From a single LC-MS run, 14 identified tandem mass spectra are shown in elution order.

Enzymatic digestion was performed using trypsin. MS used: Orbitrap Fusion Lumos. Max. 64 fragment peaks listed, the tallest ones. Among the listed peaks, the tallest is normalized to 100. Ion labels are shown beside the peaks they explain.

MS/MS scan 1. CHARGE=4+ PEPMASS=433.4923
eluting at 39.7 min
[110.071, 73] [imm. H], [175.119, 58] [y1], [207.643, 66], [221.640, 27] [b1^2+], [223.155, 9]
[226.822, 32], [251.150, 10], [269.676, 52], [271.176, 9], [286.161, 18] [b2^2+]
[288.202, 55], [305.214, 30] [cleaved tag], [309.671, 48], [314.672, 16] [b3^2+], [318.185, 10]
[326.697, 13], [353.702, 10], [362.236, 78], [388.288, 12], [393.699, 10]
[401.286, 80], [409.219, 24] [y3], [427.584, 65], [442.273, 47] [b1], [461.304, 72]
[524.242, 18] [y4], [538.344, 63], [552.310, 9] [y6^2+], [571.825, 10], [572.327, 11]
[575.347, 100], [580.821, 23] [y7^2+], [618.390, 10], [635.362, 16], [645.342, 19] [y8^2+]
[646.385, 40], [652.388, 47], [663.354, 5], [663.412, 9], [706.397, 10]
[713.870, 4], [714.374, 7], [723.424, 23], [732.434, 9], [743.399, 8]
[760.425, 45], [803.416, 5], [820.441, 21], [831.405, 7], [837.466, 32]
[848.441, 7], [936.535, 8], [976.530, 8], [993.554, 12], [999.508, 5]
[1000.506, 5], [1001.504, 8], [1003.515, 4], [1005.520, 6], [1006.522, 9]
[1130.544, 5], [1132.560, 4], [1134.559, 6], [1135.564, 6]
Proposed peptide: (tmtpro)-HEGFK(tmtpro)DAYR (very strong, 99%)
Chemical formula: C66[13C]14H121N17[15N]4O21
Probably mixed in: (tmtpro)-GVNANHIIR (3+, m/z 433.26): y2 = 288.202, y3 = 401.286, b2 = 461.304, y4 = 538.344, b3 = 575.347, b4 = 646.385, y5 = 652.388, y6 = 723.424, b5 = 760.425, y7 = 837.466, y8 = 936.535

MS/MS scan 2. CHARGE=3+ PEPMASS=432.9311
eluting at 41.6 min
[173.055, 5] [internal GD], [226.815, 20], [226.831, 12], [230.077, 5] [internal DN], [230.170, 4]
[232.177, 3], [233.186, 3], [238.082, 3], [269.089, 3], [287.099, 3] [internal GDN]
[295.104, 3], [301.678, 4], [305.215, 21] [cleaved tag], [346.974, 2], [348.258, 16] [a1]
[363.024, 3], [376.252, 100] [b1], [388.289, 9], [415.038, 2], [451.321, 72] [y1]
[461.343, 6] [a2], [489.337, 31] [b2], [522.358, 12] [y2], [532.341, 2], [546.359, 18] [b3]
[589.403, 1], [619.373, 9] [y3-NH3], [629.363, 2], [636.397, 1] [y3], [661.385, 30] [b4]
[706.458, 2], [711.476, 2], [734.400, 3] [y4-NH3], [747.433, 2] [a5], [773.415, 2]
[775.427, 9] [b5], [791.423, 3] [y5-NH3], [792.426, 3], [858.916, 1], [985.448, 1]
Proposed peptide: (tmtpro)-AIGDNAK(tmtpro) (very strong, 99%)
Chemical formula: C44[13C]14H99N11[15N]4O17

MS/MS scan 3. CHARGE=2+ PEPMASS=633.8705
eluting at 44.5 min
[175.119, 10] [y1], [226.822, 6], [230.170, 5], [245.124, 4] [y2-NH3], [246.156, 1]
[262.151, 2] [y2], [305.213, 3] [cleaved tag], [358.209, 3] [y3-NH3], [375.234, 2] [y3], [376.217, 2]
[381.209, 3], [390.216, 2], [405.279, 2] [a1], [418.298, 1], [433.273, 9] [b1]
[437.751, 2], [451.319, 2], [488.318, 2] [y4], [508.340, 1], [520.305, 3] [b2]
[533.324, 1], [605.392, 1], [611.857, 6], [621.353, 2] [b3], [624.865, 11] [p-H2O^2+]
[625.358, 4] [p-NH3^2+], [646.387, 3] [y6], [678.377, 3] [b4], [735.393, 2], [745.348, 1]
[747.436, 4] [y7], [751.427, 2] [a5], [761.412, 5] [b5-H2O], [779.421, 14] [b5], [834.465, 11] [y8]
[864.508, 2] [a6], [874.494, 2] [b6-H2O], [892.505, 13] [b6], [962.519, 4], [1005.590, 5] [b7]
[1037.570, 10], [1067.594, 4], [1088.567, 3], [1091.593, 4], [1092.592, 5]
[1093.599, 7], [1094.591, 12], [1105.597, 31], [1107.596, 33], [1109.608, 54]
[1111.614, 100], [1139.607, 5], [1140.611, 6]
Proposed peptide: (tmtpro)-QSTGTLLSR (very strong, 99%)
Chemical formula: C47[13C]7H96N14[15N]2O18

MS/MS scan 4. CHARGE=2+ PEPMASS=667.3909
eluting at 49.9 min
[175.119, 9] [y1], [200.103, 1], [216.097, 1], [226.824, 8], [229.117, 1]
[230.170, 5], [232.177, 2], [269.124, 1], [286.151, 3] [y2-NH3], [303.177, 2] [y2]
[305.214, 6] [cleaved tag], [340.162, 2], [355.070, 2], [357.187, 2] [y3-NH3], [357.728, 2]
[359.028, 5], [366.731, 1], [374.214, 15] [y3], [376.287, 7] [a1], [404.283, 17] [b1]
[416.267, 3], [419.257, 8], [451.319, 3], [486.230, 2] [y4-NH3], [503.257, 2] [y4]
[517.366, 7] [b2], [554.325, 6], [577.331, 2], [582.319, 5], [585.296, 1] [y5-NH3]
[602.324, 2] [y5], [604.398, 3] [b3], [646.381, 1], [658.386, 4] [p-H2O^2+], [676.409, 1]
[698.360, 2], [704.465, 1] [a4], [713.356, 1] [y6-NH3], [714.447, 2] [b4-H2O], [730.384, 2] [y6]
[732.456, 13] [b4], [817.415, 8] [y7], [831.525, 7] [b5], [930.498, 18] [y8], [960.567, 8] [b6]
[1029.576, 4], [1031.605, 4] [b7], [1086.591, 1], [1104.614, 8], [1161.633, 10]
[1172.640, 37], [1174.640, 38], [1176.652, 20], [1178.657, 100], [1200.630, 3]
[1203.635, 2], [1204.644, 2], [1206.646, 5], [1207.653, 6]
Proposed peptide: (tmtpro)-VISQVEAQR (very strong, 99%)
Chemical formula: C51[13C]7H101N15[15N]2O18

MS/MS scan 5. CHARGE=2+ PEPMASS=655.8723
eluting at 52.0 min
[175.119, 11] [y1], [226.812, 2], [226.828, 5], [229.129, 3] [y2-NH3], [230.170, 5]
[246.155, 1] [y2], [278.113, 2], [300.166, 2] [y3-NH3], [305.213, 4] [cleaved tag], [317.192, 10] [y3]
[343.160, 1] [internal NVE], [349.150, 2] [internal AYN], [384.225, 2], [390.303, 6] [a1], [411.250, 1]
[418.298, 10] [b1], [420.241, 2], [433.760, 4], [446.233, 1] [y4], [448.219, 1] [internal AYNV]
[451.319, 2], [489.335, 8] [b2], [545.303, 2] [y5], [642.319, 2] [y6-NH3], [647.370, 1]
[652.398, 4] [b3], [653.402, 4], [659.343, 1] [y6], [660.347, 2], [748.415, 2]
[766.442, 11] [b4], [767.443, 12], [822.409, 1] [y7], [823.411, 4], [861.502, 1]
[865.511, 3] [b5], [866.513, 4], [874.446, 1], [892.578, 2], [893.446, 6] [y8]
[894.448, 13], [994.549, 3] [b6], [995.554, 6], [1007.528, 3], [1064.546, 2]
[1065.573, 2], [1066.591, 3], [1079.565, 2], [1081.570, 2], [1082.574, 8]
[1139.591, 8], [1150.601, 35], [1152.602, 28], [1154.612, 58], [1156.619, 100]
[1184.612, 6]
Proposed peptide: (tmtpro)-IAYNVEAAR (very strong, 99%)
Chemical formula: C52[13C]7H96N14[15N]2O17

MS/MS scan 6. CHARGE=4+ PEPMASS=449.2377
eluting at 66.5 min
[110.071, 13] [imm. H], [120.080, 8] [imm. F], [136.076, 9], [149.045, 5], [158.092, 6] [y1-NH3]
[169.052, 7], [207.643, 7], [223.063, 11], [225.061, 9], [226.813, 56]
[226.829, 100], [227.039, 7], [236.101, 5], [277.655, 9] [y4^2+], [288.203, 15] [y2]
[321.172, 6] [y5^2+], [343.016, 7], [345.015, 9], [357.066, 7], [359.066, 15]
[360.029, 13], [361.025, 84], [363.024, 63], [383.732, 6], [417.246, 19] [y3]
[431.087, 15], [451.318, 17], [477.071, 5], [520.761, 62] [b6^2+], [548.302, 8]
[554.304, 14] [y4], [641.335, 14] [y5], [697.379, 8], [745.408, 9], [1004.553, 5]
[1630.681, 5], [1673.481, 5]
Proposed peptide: (tmtpro)-RDFMADISHELR (strong, 90%)
Chemical formula: C71[13C]7H125N21[15N]2O23S

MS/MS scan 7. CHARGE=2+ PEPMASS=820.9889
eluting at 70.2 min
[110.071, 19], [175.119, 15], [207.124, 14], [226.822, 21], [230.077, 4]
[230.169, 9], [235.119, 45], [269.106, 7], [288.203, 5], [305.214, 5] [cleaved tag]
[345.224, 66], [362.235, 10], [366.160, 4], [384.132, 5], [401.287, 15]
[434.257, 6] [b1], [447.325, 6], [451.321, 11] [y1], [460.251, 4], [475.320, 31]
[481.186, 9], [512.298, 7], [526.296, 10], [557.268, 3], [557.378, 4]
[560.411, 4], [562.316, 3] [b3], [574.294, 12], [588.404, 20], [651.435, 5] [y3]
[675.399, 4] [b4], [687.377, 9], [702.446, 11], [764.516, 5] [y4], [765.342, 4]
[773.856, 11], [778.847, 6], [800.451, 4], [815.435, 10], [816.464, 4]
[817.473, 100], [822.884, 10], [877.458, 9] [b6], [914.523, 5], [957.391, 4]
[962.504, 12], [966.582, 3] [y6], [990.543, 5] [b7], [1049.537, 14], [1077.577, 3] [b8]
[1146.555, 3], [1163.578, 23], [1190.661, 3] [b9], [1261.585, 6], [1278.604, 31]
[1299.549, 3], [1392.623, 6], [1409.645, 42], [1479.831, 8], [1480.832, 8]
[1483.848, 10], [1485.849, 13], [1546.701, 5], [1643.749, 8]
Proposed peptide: (tmtpro)-EAGLSDLSLK(tmtpro) (strong, 90%)
Chemical formula: C60[13C]14H127N13[15N]4O23

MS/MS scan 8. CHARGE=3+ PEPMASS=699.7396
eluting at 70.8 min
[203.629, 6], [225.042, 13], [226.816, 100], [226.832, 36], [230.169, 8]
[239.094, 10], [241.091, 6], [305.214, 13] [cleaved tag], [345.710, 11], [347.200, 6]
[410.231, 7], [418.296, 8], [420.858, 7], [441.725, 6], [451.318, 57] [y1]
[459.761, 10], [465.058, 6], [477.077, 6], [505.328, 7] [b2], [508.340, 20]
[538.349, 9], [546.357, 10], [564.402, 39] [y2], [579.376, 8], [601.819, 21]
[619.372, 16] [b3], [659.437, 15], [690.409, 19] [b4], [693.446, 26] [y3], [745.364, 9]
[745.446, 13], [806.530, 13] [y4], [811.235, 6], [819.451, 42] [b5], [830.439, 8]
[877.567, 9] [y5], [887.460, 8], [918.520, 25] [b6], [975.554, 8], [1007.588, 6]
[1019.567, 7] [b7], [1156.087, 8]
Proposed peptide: (tmtpro)-SINAEVTNSAIELK(tmtpro) (very strong, 99%)
Chemical formula: C79[13C]14H159N19[15N]4O30

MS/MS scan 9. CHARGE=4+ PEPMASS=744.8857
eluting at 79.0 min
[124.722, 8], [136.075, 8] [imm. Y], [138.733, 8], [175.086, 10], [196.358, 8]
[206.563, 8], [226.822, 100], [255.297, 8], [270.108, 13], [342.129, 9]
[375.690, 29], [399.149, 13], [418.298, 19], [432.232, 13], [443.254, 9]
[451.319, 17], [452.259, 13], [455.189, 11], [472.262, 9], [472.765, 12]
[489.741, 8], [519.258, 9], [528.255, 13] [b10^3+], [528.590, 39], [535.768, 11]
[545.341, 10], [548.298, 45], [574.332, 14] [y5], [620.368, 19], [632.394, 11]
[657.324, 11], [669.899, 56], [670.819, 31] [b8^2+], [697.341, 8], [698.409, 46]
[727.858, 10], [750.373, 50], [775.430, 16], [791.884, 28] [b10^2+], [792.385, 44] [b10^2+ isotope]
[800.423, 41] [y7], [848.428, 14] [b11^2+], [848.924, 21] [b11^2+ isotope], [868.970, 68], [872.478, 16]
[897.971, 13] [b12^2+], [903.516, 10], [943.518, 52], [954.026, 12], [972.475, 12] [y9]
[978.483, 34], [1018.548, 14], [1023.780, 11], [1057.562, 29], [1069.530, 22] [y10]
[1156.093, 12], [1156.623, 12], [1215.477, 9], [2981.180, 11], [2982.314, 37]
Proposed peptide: (tmtpro)-YPHEGWEHIEIVLPGDPETLNAR (strong, 90%)
Chemical formula: C129[13C]7H203N33[15N]2O40

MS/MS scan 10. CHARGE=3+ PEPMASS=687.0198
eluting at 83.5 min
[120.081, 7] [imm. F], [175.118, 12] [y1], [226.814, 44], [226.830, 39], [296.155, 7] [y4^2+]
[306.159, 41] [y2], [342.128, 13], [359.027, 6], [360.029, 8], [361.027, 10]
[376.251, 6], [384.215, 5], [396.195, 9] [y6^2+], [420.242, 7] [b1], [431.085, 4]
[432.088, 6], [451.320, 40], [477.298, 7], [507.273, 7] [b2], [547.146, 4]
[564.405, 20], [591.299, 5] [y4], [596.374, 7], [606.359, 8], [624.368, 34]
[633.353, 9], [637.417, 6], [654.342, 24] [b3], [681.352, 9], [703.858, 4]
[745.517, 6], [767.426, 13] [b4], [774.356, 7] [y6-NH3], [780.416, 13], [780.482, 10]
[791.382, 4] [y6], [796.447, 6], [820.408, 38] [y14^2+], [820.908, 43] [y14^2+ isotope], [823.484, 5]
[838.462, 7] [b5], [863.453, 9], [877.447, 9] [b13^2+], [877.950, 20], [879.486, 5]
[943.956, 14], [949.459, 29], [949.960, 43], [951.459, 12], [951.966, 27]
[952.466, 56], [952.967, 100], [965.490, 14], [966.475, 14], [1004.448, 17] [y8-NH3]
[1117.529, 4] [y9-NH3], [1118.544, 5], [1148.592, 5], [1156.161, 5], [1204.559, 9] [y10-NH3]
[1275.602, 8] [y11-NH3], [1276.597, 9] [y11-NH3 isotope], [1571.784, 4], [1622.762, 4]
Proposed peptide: (tmtpro)-DSFLASLTEAEREMR (very strong, 99%)
Chemical formula: C81[13C]7H144N22[15N]2O30S

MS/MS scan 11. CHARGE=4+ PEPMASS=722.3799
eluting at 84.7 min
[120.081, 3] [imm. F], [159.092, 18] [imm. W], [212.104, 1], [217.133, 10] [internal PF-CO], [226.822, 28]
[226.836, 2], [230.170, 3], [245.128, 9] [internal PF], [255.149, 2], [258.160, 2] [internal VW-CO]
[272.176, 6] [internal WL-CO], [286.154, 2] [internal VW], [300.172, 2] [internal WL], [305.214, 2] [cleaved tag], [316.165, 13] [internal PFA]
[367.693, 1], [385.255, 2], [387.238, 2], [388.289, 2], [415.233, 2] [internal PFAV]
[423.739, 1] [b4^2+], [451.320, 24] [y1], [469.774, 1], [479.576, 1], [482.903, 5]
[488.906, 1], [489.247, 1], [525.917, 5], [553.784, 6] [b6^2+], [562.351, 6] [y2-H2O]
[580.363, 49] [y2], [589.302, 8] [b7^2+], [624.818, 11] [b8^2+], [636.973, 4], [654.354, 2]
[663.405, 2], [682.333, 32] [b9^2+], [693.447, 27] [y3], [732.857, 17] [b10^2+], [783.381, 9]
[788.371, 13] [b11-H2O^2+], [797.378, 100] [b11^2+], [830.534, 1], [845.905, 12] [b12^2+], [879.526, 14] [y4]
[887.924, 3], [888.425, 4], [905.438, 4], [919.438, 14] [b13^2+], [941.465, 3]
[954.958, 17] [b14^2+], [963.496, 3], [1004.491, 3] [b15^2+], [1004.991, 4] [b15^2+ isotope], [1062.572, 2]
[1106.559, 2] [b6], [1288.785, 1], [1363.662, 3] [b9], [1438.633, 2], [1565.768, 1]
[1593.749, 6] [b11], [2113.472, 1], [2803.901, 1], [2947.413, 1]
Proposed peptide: (tmtpro)-RQQEMEAADTEPFAVWLEK(tmtpro) (very strong, 99%)
Chemical formula: C116[13C]14H202N28[15N]4O39S

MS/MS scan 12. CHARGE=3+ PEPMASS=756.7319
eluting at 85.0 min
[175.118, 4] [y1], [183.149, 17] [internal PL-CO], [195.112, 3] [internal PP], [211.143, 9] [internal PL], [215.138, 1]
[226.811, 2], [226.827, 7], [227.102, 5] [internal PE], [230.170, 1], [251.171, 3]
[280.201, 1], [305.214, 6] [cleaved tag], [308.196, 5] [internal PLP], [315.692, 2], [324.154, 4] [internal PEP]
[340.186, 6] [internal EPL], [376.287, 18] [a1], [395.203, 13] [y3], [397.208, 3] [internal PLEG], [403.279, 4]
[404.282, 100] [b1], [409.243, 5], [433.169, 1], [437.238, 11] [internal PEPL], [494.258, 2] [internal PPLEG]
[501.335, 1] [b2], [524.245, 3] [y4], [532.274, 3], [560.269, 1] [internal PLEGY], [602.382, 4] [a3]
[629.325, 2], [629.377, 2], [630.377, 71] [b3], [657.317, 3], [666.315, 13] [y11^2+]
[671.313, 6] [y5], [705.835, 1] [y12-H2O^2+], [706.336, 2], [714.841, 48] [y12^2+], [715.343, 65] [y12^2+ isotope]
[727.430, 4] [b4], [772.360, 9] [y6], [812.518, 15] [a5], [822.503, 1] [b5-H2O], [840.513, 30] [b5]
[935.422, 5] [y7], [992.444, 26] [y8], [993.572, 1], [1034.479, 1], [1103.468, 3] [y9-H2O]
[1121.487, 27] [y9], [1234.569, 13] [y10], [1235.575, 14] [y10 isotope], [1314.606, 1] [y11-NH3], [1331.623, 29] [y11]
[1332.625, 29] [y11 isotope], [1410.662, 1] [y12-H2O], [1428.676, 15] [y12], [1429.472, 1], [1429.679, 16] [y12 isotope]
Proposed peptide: (tmtpro)-VPEPLPPLEGYTFEGYR (very strong, 99%)
Chemical formula: C101[13C]7H159N21[15N]2O30

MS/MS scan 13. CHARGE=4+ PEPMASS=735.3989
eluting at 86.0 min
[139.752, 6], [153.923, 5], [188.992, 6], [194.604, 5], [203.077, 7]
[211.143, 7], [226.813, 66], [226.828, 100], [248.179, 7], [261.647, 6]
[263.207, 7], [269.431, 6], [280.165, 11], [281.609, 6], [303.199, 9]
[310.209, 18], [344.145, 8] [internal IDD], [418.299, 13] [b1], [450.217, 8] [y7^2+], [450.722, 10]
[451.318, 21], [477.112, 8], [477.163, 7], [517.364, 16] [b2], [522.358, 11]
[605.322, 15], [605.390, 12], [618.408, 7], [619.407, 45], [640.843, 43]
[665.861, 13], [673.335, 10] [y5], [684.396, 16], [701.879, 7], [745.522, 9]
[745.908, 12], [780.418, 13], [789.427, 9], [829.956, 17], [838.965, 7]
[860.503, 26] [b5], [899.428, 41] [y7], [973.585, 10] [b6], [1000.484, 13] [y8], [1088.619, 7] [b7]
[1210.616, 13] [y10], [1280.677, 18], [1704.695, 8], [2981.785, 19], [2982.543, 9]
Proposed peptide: (tmtpro)-LVIDDIDNQALITPLTPEQNQQR (strong, 90%)
Chemical formula: C121[13C]7H213N33[15N]2O43

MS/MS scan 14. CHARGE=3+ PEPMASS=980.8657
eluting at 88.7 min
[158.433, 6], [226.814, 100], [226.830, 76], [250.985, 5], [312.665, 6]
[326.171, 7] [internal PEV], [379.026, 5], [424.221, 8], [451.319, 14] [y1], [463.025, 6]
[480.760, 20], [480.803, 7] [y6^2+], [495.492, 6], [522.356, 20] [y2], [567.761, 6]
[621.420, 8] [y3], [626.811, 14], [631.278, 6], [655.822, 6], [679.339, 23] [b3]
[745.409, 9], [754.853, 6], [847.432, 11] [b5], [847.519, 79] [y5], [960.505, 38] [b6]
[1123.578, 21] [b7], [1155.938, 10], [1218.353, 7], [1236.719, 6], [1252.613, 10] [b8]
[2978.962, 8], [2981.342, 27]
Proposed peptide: (tmtpro)-DQMPALYEGSEITGALLPEVAK(tmtpro) (strong, 90%)
Chemical formula: C119[13C]14H216N26[15N]4O41S